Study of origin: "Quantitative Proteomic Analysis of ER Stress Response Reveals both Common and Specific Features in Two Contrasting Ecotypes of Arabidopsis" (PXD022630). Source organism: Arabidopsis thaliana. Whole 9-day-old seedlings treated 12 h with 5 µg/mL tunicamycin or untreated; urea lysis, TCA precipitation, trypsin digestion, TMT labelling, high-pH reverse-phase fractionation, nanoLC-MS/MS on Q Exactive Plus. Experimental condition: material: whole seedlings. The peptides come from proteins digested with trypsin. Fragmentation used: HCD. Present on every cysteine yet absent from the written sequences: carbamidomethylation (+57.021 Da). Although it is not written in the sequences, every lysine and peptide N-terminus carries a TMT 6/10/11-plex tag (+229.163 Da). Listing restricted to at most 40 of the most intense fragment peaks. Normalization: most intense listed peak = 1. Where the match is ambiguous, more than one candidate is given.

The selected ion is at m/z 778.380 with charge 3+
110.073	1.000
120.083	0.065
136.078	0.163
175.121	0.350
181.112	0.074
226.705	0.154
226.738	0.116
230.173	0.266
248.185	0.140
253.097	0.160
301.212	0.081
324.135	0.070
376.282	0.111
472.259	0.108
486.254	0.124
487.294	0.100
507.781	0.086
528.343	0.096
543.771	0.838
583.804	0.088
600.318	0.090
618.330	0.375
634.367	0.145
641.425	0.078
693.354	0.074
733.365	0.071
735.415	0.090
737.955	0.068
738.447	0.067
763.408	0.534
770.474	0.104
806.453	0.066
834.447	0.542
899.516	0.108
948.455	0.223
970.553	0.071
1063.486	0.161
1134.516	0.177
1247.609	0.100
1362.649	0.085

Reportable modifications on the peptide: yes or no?
Nope.

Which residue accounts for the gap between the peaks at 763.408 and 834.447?
The gap comes to 71.039. The residue that fits is alanine (A), residue mass 71.037.

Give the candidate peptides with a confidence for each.
AWFEAHDLADSQDGASIDR [99%]

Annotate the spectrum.
110.073 is imm H; 120.083 is imm F; 175.121 is y1; 230.173 is whole tag; 253.097 is internal-HD; 301.212 is b1; 324.135 is internal-AHD; 472.259 is y4-H2O; 486.254 is b6++; 487.294 is b2; 543.771 is b7++; 600.318 is b8++; 618.330 is y6; 634.367 is b3; 693.354 is b10++; 733.365 is y7; 735.415 is a4; 763.408 is b4; 806.453 is a5; 834.447 is b5; 948.455 is y9; 1063.486 is y10; 1134.516 is y11; 1247.609 is y12; 1362.649 is y13

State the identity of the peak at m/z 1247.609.
Peak at m/z 1247.609, assigned y12: the last 12 residues (LADSQDGASIDR), charge 1+.

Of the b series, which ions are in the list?
b1, b2, b3, b4, b5, b6, b7, b8 and b10.

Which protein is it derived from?
Beta-glucosidase 23 (BGLU23, Q9SR37), residues 275 to 293 (shared; other genes: 2).

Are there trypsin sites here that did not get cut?
No.